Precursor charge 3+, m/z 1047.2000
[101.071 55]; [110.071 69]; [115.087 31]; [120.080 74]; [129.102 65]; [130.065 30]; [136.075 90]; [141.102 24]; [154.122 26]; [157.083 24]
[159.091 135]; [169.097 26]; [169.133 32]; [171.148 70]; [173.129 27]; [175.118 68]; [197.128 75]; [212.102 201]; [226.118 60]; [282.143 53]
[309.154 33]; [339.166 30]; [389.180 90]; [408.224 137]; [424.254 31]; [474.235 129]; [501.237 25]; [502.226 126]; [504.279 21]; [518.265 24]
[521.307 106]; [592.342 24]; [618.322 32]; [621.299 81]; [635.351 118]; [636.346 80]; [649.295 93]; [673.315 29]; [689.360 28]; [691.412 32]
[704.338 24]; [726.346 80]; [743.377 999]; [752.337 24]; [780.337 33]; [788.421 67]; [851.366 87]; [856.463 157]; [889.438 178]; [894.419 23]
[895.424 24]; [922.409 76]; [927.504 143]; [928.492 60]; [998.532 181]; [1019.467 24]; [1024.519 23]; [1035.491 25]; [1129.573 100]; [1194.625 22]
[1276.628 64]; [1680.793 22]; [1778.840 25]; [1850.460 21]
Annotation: y6 (743.377), int PN (212.102), y9 (998.532), y16 2+ (889.438), y7 (856.463), y8 (927.504), int VPNP (408.224), int PPSGY (502.226), int PNPVIN (635.351), int PNPVI (521.307), y10 (1129.573), int PPSGYF (649.295), int PYQ (389.180), Imm-Y (136.075), y6-NH3 (726.346), int VP (197.128), Imm-F (120.080), y1 (175.118), b8-NH3 (788.421), y11 (1276.628), int QP (226.118), Imm-Q (101.071), int PPS (282.143), int PNP (309.154), int VP-CO (169.133), b7 (691.412), int NPVI (424.254), int PPSG (339.166), int PA (169.097), y4-NH3 (501.237), int PA-CO (141.102), y4 (518.265), y15 (1680.793)
Sequence: AVPNPVINPYQPAPPSGYFMAAIPQTQNR isolated at M+1
Confidence: 0.65
Competing matches: AVPNPVIN[+0.9840]PYQPAPPSGYFMAAIPQTQNR (0.15); AVPNPVINPYQ[+0.9840]PAPPSGYFMAAIPQTQNR (0.10)
Precursor neutral mass: 3138.578 Da (M+1 peak)

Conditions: This one is from Homo sapiens. Conditions of this sample: material: peripheral blood mononuclear cells; treatment: inflammatory stimulation; extract: cytoplasmic protein fraction; method: Q Exactive, shotgun LC-MS/MS. The peptides result from digestion with trypsin. The technique used to fragment the peptides was HCD.